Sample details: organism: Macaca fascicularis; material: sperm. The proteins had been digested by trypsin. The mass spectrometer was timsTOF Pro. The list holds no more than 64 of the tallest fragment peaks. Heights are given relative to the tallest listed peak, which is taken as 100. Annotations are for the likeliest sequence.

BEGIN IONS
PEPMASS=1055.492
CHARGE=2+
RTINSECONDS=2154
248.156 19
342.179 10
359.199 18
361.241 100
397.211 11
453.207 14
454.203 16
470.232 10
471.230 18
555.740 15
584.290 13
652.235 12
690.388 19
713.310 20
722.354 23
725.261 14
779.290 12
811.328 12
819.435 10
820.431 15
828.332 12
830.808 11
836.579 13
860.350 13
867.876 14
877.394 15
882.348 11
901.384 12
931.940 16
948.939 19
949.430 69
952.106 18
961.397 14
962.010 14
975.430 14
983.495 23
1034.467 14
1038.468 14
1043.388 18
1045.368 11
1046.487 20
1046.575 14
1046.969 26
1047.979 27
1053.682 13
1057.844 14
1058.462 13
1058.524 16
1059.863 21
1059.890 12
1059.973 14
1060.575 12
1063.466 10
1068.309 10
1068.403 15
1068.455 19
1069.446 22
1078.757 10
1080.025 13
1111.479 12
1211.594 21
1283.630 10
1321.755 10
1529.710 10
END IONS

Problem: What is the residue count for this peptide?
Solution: Length: 18 residues.

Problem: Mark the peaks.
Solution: 248.156 -> y2 +TK; 361.241 -> y3 +L; 690.388 -> y6 +ESI; 819.435 -> y7 +E; 1211.594 -> y10 +TQY; 948.939 -> y16++; 342.179 -> b3 +NVQ; 470.232 -> b4 +Q; 584.290 -> b5 +N; 713.310 -> b6 +E; 828.332 -> b7 +D; 453.207 -> b4-NH3; 811.328 -> b7-NH3; 882.348 -> b8-NH3; 1111.479 -> b10-NH3; 1046.487 -> precursor-H2O++; 1046.969 -> precursor-NH3++

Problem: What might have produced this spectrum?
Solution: NVQQNEDATQYEESILTK, 99%

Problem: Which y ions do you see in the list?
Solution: y2, y3, y6, y7, y10 and y16.

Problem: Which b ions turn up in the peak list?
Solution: b3, b4, b5, b6 and b7.

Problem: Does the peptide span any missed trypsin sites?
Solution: None were missed.

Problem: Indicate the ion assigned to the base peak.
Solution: Assignment for m/z 361.241: y3, i.e. the last 3 residues (LTK), charge 1+.